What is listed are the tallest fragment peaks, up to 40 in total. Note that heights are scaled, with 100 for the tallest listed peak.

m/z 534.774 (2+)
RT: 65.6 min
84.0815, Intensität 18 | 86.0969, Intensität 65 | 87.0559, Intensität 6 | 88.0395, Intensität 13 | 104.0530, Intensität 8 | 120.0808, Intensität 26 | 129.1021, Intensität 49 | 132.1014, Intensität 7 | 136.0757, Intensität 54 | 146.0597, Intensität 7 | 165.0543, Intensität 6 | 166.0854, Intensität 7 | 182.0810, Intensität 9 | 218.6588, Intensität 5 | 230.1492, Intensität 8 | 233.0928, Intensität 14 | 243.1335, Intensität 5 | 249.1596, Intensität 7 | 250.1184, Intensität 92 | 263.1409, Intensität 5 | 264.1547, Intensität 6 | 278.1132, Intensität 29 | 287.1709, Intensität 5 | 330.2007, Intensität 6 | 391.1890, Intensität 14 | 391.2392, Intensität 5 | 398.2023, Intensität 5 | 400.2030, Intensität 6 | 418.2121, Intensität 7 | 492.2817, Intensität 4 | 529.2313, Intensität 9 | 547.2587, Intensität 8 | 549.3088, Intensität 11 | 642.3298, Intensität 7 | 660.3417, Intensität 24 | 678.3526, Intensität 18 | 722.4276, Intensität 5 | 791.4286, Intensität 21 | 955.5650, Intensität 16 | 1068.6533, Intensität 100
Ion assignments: y1+ at 132.10, y2+ at 263.14, y3+ at 391.24, y4+ at 492.28, y5+ at 549.31, y6+ at 678.35, y7+ at 791.43, b2+ at 278.11, y6-H2O+ at 660.34, a1+ at 87.06, a2+ at 250.12, int TK at 230.15, int IE at 243.13, int GTK at 287.17, int GTKM at 418.21, imm. K-NH3 at 84.08, imm. L/I at 86.10, imm. M at 104.05, imm. Y at 136.08
Proposed sequence: NYIEGTKML (near certain, 99%)
Mods: none; Chemical formula: C47H77N11O15S; Intensity explained: 55%; Bond coverage: 7 of 8; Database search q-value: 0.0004; Protein: Cytosolic non-specific dipeptidase (CNDP2, Q96KP4); Location: 455-463; Order not fixed by the main ion series: N1-Y2

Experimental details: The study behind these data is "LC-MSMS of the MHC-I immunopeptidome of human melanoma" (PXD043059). Source organism: Homo sapiens. Sample conditions: extract: MHC class I immunoprecipitated peptides. No digest: the peptides were measured without adding a protease. The instrument in this experiment was orbitrap.